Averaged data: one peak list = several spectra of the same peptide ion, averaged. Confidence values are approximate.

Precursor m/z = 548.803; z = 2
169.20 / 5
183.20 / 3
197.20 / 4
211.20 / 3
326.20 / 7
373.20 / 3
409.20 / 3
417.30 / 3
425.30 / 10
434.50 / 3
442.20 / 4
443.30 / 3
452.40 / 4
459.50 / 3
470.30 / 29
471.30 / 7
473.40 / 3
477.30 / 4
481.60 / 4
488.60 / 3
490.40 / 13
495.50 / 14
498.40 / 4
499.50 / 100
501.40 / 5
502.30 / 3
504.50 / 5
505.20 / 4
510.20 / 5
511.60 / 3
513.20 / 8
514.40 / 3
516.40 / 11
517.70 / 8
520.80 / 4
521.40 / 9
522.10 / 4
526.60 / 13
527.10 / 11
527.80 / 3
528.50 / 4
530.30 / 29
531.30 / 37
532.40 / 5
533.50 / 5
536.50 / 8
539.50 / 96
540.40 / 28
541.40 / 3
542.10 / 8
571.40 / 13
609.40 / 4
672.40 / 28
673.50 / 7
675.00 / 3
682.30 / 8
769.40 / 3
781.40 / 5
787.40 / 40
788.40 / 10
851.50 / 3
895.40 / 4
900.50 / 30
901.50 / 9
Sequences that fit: {"VPIDTTPTPR": "very high"}
Modified residues: none; Theoretical neutral mass: 1095.5924 Da; Intensity explained: 57%; Bond coverage: 7 of 9; Protein match: Serine/threonine-protein phosphatase 2A 56 kDa regulatory subunit delta 1 isoform (par1, Q10428); Species: Schizosaccharomyces pombe; Order not fixed by the main ion series: T8-R10
Marked peaks: a2 (169.20), b2 (197.20), y3 (373.20), b4 (425.30), y4 (470.30), y4 isotope (471.30), y9-H2O++ (490.40), y9++ (499.50), prec-H2O++ (539.50), y5 (571.40), b6-H2O (609.40), y6 (672.40), y6 isotope (673.50), y7-H2O (769.40), y7 (787.40), y7 isotope (788.40), y8 (900.50), y8 isotope (901.50)

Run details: Material from Schizosaccharomyces pombe was analysed. Fragmentation by CID. Low-resolution MS/MS; allow 0.5 m/z on fragment masses.